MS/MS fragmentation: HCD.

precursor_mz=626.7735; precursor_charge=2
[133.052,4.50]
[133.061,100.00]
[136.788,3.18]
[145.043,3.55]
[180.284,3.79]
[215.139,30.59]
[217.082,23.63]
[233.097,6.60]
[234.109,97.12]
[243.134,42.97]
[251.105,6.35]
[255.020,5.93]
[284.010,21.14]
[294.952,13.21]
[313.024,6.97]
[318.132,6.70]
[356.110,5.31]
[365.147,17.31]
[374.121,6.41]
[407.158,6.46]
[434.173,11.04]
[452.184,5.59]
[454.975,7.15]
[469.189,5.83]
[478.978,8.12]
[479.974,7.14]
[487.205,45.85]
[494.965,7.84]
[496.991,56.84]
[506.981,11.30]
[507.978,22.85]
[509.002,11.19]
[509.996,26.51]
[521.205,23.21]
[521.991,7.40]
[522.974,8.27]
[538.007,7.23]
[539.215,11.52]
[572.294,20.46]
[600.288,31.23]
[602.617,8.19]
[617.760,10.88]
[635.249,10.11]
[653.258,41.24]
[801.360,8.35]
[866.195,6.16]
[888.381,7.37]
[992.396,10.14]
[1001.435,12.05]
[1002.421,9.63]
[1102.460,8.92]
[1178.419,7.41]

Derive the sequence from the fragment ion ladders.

The precursor at m/z 626.7735 with charge 2+ has a neutral mass of 1251.532 Da.

y series, read from the C-terminus, starting from water plus a proton (19.018):
y1 133.061: +114.043 = N
y2 234.109: +101.048 = T
y3 365.147: +131.038 = M
y4 452.184: +87.037 = S
y5 539.215: +87.031 = S
y6 653.258: +114.043 = N
MH+ - last y ion: 599.28 = unidentified residues

b-ion ladder, read starting at the N-terminus, from a single proton (1.007):
b2 243.134: +242.127 = a gap consistent with E + L/I, or K + N
b4 487.205: +244.071 = a gap consistent with D + E, or M(+15.99) + P
b5 600.288: +113.083 = L/I
b7 801.360: +201.072 = a gap consistent with N + S

Result: [242.127][244.071]LNSSMTN, incomplete where a mass is shown. Mass does not tell L from I, so L stands for either.

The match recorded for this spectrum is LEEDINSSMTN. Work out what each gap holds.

The gap of 242.127 is LE, calculated 242.127.
The gap of 244.071 is ED, calculated 244.070.
The whole peptide comes to 1251.529 Da, against 1251.532 measured.

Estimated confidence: very strong, 99%
Labelled peaks: 133.061 -> y1+ | 234.109 -> y2+ | 365.147 -> y3+ | 452.184 -> y4+ | 539.215 -> y5+ | 653.258 -> y6+ | 243.134 -> b2+ | 487.205 -> b4+ | 600.288 -> b5+ | 801.360 -> b7+ | 217.082 -> y2-NH3+ | 434.173 -> y4-H2O+ | 521.205 -> y5-H2O+ | 635.249 -> y6-H2O+ | 992.396 -> y9-H2O+ | 469.189 -> b4-H2O+ | 1001.435 -> b9-H2O+ | 1002.421 -> b9-NH3+ | 1102.460 -> b10-H2O+ | 215.139 -> a2+ | 572.294 -> a5+ | 617.760 -> parent-H2O++ | 233.097 -> MT internal | 356.110 -> EED-H2O internal | 374.121 -> EED internal | 407.158 -> SSMT internal